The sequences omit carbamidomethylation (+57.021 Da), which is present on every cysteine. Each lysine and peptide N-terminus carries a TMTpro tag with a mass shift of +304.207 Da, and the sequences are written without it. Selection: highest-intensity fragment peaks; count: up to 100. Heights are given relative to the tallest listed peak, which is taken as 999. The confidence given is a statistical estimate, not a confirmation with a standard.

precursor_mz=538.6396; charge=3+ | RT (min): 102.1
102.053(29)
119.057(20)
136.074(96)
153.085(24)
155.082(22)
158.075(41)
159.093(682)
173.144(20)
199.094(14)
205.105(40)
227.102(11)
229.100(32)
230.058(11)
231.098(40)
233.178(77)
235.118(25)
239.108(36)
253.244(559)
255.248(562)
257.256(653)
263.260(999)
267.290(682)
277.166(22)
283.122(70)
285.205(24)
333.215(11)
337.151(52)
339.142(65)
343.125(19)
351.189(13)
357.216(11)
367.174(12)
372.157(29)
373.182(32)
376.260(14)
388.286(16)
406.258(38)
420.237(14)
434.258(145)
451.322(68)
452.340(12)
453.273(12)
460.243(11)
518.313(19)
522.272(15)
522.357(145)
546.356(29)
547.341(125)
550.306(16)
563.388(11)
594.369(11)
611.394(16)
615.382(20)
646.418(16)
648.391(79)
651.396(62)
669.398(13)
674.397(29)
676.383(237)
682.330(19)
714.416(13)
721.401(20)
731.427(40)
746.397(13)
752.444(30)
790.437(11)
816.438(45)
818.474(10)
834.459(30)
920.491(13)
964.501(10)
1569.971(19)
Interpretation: ELEWTEAK
Estimated confidence: confident
Chemical formula: C61[13C]14H118N12[15N]4O22
Calculated monoisotopic mass: 1612.8958 Da
Intensity explained: 25%
Bonds covered: 7 of 7
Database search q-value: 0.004
Observed mass: 1612.897 Da
Residues the ladder does not order: none
Fragment ions: 451.322 is y1; 522.357 is y2; 651.396 is y3; 752.444 is y4; 434.258 is b1; 547.341 is b2; 676.383 is b3; 406.258 is a1; 648.391 is a3; 159.093 is immonium W

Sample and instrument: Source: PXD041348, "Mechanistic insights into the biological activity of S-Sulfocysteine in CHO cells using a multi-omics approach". The sample comes from Cricetulus griseus. The sample: run type: fraction series; strain: CHO-K1 GS; material: cells; extract: tryptic peptides, high pH reversed-phase fraction; fraction: fraction 2. Protein digestion was performed with trypsin. What were the spectra measured on? timsTOF Pro.